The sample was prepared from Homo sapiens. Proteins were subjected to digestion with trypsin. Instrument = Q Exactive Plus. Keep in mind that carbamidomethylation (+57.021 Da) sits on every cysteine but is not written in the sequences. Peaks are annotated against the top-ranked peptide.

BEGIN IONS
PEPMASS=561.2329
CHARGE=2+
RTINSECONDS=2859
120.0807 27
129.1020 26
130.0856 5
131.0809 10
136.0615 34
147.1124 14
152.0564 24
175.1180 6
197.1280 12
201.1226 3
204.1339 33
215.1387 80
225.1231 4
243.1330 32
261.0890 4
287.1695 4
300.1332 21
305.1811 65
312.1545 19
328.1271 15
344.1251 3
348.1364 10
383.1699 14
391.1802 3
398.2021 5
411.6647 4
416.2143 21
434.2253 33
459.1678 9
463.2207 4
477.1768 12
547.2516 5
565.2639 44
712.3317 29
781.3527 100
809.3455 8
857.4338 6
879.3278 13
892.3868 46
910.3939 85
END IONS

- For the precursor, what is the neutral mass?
  1120.451 Da. Working: subtract the proton mass 1.00728 from the m/z, then multiply by 2.

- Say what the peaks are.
  147.11 → y1 +K
204.13 → y2 +G
305.18 → y3 +T
434.23 → y4 +E
565.26 → y5 +M
712.33 → y6 +F
879.33 → y7 +S(+79.97)
243.13 → b2 +LE
129.10 → y1-H2O
130.09 → y1-NH3
287.17 → y3-H2O
416.21 → y4-H2O
547.25 → y5-H2O
781.35 → y7-H3PO4
391.18 → y7-H3PO4++
910.39 → y8-H3PO4
225.12 → b2-H2O
312.15 → b3-H3PO4
215.14 → a2
261.09 → int(ME)
120.08 → imm(F)

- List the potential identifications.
  1. LES(+79.97)FMETGK (99%)

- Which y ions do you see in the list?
  y1, y2, y3, y4, y5, y6 and y7.